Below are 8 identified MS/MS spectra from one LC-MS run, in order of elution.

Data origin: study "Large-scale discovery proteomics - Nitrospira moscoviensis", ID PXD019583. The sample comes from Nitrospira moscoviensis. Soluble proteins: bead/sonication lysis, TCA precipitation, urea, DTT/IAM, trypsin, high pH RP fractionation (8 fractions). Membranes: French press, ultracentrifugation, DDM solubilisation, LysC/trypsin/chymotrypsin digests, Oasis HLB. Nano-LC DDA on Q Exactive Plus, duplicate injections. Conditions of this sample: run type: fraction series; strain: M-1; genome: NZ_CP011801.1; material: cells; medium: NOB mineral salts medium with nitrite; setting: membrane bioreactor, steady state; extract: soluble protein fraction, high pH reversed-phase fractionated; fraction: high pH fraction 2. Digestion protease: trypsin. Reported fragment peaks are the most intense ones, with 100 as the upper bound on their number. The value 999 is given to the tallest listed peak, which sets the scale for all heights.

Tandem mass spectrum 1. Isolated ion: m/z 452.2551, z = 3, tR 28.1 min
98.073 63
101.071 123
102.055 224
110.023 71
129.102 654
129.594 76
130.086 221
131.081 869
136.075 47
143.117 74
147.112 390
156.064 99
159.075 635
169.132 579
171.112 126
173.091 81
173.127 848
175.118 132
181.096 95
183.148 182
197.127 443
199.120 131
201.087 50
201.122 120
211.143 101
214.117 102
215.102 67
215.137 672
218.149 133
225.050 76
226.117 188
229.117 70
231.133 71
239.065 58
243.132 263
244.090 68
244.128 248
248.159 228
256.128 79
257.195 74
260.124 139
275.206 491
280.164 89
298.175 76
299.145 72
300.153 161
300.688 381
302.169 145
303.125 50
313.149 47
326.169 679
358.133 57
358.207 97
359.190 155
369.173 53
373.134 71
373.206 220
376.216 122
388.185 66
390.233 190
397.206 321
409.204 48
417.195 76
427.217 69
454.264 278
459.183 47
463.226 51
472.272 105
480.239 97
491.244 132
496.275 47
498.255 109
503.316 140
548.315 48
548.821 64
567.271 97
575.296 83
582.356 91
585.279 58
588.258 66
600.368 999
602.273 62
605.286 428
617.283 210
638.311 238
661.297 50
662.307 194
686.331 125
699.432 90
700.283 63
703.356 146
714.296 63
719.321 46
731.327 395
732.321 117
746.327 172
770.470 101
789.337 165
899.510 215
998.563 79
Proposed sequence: SATPVEAVPLDKK
Assignment confidence: confident, 99%
From protein: Uncharacterized protein (NITMOv2_0744, A0A0K2G8B8) | Neutral mass: 1353.743 Da
Explained peaks: 102.055 [E immonium] | 129.102 [y1-H2O] | 129.594 [y2-NH3^2] | 130.086 [y1-NH3] | 131.081 [a2] | 147.112 [y1] | 159.075 [b2] | 257.195 [y2-H2O] | 260.124 [b3] | 275.206 [y2] | 280.164 [internal TPV-H2O] | 298.175 [internal TPV] | 300.153 [internal VEA] | 300.688 [y5^2] | 326.169 [internal PVE] | 373.206 [y3-NH3] | 390.233 [y3] | 397.206 [internal PVEA] | 427.217 [internal TPVE] | 454.264 [internal PLDK] | 496.275 [internal PVEAV] | 503.316 [y4] | 548.315 [y10^2] | 548.821 [y10^2 iso1] | 567.271 [b6-H2O] | 582.356 [y5-H2O] | 585.279 [b6] | 600.368 [y5] | 638.311 [b7-H2O] | 699.432 [y6] | 770.470 [y7] | 899.510 [y8]

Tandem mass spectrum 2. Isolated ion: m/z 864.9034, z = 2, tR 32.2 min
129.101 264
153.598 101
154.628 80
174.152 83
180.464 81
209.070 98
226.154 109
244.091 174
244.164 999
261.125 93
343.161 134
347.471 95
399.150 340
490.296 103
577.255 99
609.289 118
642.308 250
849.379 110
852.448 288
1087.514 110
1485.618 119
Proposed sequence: SSSEVSYHPLPADDPK
Assignment confidence: fairly confident, 90%
From protein: UDP-glucuronate decarboxylase (Uxs, A0A0K2GFL2) | Neutral mass: 1727.792 Da
Explained peaks: 129.101 [y1-H2O] | 226.154 [y2-H2O] | 244.091 [b3-H2O] | 244.164 [y2] | 399.150 [internal PADD] | 577.255 [b6] | 609.289 [internal PLPADD] | 642.308 [y6] | 852.448 [y8] | 1087.514 [b10]

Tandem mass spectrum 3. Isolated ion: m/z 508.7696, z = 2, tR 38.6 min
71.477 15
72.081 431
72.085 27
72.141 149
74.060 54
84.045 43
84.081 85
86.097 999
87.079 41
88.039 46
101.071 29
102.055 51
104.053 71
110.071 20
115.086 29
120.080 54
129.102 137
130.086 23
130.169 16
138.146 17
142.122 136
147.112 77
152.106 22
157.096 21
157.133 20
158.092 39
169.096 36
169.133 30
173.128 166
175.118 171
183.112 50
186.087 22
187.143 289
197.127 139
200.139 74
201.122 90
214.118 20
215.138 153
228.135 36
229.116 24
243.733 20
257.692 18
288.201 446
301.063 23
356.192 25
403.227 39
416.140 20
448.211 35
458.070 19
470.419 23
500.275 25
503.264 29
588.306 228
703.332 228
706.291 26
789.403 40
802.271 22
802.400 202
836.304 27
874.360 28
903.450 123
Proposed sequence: ITVDGQDLR
Assignment confidence: confident, 99%
From protein: Lipid A export ATP-binding/permease protein MsbA (msbA, A0A0K2GHZ7) | Neutral mass: 1015.525 Da
Explained peaks: 72.081 [V immonium] | 74.060 [T immonium] | 84.045 [Q-NH3 immonium] | 86.097 [L/I immonium] | 88.039 [D immonium] | 101.071 [Q immonium] | 158.092 [y1-NH3] | 173.128 [internal TV-CO] | 175.118 [y1] | 183.112 [internal TV-H2O] | 186.087 [internal GQ] | 187.143 [a2] | 197.127 [b2-H2O] | 201.122 [internal TV] | 215.138 [b2] | 229.116 [internal DL] | 288.201 [y2] | 403.227 [y3] | 416.140 [internal DGQD] | 588.306 [y5] | 703.332 [y6] | 802.400 [y7] | 903.450 [y8]

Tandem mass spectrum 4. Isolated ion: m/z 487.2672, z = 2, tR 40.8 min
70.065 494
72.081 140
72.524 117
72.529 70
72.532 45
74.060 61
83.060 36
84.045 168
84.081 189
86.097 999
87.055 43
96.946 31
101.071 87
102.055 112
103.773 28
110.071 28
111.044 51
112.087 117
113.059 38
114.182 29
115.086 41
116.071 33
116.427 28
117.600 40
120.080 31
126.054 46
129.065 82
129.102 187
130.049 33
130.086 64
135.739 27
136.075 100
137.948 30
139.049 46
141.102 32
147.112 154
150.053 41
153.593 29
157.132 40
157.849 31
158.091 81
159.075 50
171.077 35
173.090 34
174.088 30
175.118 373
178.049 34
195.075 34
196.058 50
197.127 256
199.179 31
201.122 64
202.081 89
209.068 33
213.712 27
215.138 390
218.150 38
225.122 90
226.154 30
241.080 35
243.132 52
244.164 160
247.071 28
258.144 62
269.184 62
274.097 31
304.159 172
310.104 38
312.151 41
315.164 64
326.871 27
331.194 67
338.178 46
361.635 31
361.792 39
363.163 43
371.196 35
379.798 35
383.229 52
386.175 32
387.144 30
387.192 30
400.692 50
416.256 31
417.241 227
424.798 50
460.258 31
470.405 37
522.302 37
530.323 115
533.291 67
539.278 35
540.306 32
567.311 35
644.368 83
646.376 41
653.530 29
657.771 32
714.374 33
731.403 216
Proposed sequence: ELSNLIER
Assignment confidence: confident, 99%
Neutral mass: 972.520 Da
Explained peaks: 84.045 [E-H2O immonium] | 86.097 [L/I immonium] | 87.055 [N immonium] | 102.055 [a1] | 112.087 [R-NH3 immonium] | 158.091 [y1-NH3] | 175.118 [y1] | 215.138 [a2] | 225.122 [b2-H2O] | 243.132 [b2] | 304.159 [y2] | 312.151 [b3-H2O] | 315.164 [internal LSN] | 417.241 [y3] | 530.323 [y4] | 539.278 [b5-H2O] | 644.368 [y5] | 714.374 [y6-NH3] | 731.403 [y6]

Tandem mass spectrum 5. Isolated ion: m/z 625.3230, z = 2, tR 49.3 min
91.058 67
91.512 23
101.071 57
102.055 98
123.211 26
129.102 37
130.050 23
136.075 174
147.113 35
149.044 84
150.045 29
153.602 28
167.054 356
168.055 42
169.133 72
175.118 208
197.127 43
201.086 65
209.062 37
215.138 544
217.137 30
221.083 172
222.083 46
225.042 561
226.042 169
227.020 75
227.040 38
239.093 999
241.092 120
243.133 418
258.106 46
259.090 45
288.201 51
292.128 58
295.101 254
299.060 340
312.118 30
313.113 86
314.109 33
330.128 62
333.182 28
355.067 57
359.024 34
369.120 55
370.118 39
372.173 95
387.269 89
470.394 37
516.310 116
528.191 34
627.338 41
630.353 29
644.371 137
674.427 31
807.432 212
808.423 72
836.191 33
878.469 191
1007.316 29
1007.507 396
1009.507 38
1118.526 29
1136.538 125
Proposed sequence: IEEAYQEVLR
Assignment confidence: confident, 99%
From protein: Phosphoribosylaminoimidazole-succinocarboxamide synthase (purC, A0A0K2G9W0) | Neutral mass: 1248.631 Da
Explained peaks: 101.071 [Q immonium] | 102.055 [E immonium] | 136.075 [Y immonium] | 175.118 [y1] | 215.138 [a2] | 243.133 [b2] | 288.201 [y2] | 312.118 [internal EEA-H2O] | 330.128 [internal EEA] | 372.173 [b3] | 387.269 [y3] | 516.310 [y4] | 627.338 [y5-NH3] | 644.371 [y5] | 807.432 [y6] | 878.469 [y7] | 1007.507 [y8]

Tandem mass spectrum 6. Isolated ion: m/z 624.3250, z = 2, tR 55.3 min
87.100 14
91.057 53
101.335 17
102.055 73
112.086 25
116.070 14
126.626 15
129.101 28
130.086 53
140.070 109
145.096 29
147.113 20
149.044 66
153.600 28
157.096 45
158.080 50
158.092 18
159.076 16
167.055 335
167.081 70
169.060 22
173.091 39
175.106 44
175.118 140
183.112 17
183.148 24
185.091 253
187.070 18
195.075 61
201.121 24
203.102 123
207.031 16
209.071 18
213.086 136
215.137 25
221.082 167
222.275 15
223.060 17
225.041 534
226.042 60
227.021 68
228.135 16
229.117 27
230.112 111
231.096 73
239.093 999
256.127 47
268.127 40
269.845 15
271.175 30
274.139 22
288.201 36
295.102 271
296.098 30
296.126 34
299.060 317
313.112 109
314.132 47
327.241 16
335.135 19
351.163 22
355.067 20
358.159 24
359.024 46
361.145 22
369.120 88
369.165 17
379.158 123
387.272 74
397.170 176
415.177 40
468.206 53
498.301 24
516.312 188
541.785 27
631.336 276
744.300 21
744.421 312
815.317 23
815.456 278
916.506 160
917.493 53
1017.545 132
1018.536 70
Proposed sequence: ETTTALDEVLR
Assignment confidence: confident, 99%
From protein: DNA-directed RNA polymerase subunit omega (rpoZ, A0A0K2GC18) | Neutral mass: 1246.635 Da
Explained peaks: 102.055 [a1] | 112.086 [R-NH3 immonium] | 158.092 [y1-NH3] | 175.118 [y1] | 203.102 [a2] | 213.086 [b2-H2O] | 231.096 [b2] | 256.127 [internal TTA-H2O] | 271.175 [y2-NH3] | 274.139 [internal TTA] | 288.201 [y2] | 314.132 [b3-H2O] | 358.159 [internal LDE] | 387.272 [y3] | 415.177 [b4-H2O] | 498.301 [y4-H2O] | 516.312 [y4] | 631.336 [y5] | 744.421 [y6] | 815.456 [y7] | 916.506 [y8] | 1017.545 [y9]

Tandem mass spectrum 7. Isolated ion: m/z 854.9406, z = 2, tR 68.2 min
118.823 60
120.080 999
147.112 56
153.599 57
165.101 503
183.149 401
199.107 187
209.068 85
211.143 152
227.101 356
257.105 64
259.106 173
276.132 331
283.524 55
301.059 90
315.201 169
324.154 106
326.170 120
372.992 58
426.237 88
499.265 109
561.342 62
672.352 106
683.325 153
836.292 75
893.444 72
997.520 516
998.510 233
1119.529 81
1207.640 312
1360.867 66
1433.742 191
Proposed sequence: FQPEPIPLDEVEPAK
Assignment confidence: fairly confident, 90%
From protein: Glutamate synthase [NADPH] large chain (gltB, A0A0K2GHL8) | Neutral mass: 1707.867 Da
Explained peaks: 120.080 [F immonium] | 147.112 [y1] | 183.149 [internal PI-CO] | 199.107 [internal PE-CO] | 211.143 [internal PI] | 227.101 [internal PE] | 259.106 [b2-NH3] | 276.132 [b2] | 315.201 [y3] | 324.154 [internal PEP] | 326.170 [internal PLD] | 499.265 [y9^2] | 672.352 [y6] | 997.520 [y9] | 1207.640 [y11] | 1433.742 [y13]

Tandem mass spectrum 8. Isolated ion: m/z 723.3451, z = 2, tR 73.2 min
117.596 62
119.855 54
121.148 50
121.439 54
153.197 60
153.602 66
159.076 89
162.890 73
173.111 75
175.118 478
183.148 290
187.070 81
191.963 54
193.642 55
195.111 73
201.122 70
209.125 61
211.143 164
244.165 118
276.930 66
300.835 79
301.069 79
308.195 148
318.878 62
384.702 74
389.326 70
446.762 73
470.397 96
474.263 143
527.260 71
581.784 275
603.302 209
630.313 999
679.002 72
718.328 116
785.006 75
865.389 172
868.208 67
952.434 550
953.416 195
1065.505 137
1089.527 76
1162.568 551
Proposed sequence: DAPPLSFDEALDR
Assignment confidence: confident, 99%
From protein: ParB-like N-terminal domain-containing protein (NITMOv2_0036, A0A0K2G6C6) | Neutral mass: 1444.676 Da
Explained peaks: 159.076 [a2] | 175.118 [y1] | 183.148 [internal PL-CO] | 187.070 [b2] | 195.111 [internal PP] | 201.122 [internal LS] | 211.143 [internal PL] | 308.195 [internal PPL] | 474.263 [y4] | 581.784 [y10^2] | 603.302 [y5] | 630.313 [y11^2] | 718.328 [y6] | 865.389 [y7] | 952.434 [y8] | 1065.505 [y9] | 1162.568 [y10]